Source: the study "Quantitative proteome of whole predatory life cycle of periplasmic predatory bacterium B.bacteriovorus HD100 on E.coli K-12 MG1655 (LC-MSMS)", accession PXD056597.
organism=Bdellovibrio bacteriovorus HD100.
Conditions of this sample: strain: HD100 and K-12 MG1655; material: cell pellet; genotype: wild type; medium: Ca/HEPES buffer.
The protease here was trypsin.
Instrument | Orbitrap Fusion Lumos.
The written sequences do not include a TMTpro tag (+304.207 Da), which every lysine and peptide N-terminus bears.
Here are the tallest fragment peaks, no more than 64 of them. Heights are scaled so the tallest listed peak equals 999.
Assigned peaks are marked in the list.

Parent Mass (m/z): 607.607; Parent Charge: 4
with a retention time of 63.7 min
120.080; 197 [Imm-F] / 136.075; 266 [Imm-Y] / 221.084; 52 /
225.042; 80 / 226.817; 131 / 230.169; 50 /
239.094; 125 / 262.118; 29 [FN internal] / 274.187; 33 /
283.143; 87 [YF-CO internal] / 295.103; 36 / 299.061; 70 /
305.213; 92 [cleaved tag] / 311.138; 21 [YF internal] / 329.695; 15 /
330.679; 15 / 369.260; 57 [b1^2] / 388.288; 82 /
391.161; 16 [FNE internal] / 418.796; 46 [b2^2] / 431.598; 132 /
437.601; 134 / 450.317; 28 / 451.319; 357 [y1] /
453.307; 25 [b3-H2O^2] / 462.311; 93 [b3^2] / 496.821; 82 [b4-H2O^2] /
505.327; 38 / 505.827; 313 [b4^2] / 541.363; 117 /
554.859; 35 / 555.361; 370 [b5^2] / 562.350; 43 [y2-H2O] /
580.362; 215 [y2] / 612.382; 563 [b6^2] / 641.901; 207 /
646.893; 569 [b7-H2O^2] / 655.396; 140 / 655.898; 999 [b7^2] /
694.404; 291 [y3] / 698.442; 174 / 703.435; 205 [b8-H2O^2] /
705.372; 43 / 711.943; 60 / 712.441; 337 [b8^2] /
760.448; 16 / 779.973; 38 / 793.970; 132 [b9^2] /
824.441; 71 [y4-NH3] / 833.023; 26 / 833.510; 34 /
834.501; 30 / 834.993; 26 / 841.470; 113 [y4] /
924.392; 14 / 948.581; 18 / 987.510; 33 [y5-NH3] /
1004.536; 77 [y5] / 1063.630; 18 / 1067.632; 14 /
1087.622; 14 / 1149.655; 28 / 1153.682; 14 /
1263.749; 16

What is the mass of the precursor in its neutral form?
2426.399 Da [(m/z − 1.00728) × 4].

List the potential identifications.
1. KVSSVNSIYFNEK, probability 99%

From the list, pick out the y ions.
y1, y2, y3, y4 and y5.

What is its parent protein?
Similar to cell wall-associated protein wapA (Bd0109, Q6MRH5), residues 420 to 432.

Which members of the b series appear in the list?
b1, b2, b3, b4, b5, b6, b7, b8 and b9.